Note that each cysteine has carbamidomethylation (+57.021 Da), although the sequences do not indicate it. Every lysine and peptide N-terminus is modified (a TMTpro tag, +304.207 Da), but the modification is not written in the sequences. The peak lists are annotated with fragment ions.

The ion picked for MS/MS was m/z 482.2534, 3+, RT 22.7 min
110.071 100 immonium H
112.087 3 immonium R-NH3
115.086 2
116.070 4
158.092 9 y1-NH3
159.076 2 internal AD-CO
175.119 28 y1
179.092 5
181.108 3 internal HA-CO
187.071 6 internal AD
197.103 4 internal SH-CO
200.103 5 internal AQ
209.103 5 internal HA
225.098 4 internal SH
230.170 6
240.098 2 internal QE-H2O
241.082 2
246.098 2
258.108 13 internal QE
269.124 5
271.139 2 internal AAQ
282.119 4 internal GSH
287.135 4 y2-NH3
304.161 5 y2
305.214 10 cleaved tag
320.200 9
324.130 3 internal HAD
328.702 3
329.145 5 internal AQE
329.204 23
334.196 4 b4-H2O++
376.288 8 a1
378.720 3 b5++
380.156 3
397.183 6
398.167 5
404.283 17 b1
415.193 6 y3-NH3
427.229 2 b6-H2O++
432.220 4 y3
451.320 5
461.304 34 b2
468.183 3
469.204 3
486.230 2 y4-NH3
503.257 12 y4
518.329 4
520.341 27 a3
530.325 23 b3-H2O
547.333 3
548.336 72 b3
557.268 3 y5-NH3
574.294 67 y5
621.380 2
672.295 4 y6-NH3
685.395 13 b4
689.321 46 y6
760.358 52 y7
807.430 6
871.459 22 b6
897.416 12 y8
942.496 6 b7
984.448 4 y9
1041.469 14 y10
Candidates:
1. VGSHADAAQER, probability 99%
PTMs: only the fixed ones
Formula: C53[13C]7H98N18[15N]2O21
Calculated mass: 1443.7391 Da
Error: -0.5 ppm
Neutral mass: 1443.738 Da
Order not fixed by the main ion series: none

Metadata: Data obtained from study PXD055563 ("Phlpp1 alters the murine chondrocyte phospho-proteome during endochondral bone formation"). Sample from Mus musculus. Sample conditions: material: chondrocytes; extract: total protein (unenriched); fraction: 04. The digestion used trypsin. Mass spectrometer: Orbitrap Fusion Lumos.